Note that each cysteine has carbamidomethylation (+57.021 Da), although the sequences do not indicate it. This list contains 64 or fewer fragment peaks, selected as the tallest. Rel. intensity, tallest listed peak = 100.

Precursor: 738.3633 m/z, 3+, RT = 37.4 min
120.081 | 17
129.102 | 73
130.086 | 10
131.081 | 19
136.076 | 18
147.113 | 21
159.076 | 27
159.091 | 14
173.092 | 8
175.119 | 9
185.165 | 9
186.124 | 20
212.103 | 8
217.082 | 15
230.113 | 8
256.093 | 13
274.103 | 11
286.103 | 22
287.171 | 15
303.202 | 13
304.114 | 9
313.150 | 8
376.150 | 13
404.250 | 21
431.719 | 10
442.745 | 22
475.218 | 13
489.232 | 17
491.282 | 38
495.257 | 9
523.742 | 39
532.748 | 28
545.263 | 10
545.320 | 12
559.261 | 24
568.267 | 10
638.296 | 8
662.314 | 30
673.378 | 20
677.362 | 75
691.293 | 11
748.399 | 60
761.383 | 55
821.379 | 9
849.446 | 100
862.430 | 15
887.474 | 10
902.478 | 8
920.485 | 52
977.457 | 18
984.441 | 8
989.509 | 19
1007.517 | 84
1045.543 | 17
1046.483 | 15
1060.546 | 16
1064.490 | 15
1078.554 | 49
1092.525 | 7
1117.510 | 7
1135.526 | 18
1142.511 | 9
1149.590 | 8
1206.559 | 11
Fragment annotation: 147.113 -> y1 +K, 303.202 -> y3 +GV, 404.250 -> y4 +T, 491.282 -> y5 +S, 677.362 -> y6 +W, 748.399 -> y7 +A, 849.446 -> y8 +T, 920.485 -> y9 +A, 1007.517 -> y10 +S, 1078.554 -> y11 +A, 1149.590 -> y12 +A, 159.076 -> b2 +TG, 287.171 -> b3 +K, 662.314 -> b6 +PDY, 761.383 -> b7 +V, 862.430 -> b8 +T, 431.719 -> b8^2, 977.457 -> b9 +D, 489.232 -> b9^2, 1064.490 -> b10 +S, 532.748 -> b10^2, 1135.526 -> b11 +A, 568.267 -> b11^2, 1206.559 -> b12 +A, 129.102 -> y1-H2O, 130.086 -> y1-NH3, 902.478 -> y9-H2O, 989.509 -> y10-H2O, 495.257 -> y10-H2O^2, 1060.546 -> y11-H2O, 1046.483 -> b10-H2O, 523.742 -> b10-H2O^2, 1117.510 -> b11-H2O, 559.261 -> b11-H2O^2, 638.296 -> b13-H2O^2, 131.081 -> a2, 173.092 -> internal AT, 186.124 -> internal GK, 212.103 -> internal SAA-H2O, 217.082 -> internal TD, 230.113 -> internal SAA, 256.093 -> internal DSA-H2O, 274.103 -> internal DSA, 286.103 -> internal TDS-H2O, 304.114 -> internal TDS, 376.150 -> internal PDY, 475.218 -> internal PDYV, 691.293 -> internal PDYVTD, 136.076 -> immonium Y, 159.091 -> immonium W
Peptide call: TGKPDYVTDSAASATAWSTGVK, probability 99%
Mods: none; Elemental formula: C96H149N25O35; Mass error: +1.5 ppm; Share of listed intensity explained: 88%; Observed mass: 2212.068 Da

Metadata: Peptides were produced with trypsin as the protease. Acquired on Orbitrap Exploris 480 with HCD.